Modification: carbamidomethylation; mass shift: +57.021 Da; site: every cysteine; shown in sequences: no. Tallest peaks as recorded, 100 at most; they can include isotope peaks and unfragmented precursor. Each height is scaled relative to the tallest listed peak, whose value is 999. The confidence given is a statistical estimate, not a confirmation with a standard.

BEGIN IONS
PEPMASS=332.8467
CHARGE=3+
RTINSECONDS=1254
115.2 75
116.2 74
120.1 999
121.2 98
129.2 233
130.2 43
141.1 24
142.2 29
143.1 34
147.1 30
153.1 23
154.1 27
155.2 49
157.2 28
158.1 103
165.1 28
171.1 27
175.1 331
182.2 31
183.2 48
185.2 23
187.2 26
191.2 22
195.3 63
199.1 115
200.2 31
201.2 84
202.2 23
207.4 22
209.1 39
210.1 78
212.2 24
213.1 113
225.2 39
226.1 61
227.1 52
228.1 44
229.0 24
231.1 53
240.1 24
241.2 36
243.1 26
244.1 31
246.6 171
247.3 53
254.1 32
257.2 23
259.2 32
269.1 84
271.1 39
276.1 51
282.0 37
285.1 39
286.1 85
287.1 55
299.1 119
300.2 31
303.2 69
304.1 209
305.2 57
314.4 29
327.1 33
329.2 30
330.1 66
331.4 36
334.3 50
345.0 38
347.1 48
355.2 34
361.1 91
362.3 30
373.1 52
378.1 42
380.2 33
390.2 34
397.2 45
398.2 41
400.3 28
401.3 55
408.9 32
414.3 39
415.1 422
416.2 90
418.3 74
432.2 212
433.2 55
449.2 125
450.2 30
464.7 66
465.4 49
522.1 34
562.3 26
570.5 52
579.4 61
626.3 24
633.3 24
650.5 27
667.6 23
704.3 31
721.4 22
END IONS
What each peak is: 175.1 y1, 304.1 y2, 432.2 y3, 721.4 y6, 361.1 y6++, 276.1 b2, 418.3 b4, 158.1 y1-NH3, 286.1 y2-H2O, 415.1 y3-NH3, 120.1 Imm-F, 416.2 y3-NH3 isotope, 433.2 y3 isotope
Interpretation: FKAAFQER (0.99)
PTMs: none | Elemental formula: C46H69N13O12 | Theoretical neutral mass: 995.5189 Da | Bonds covered: 5 of 7 | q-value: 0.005 | Observed mass: 995.518 Da | Residues whose order the peaks leave open: F1-K2

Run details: Material from Methylorubrum extorquens PA1 was analysed. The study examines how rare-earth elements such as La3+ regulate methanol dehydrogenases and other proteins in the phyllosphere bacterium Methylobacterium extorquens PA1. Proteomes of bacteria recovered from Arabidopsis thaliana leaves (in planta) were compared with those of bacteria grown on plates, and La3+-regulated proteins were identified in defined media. Sample details: strain: PA1; material: bacterial cells. Proteins were subjected to digestion with trypsin. Acquired on Orbitrap Fusion with HCD. Fragment tolerance: 0.5 m/z.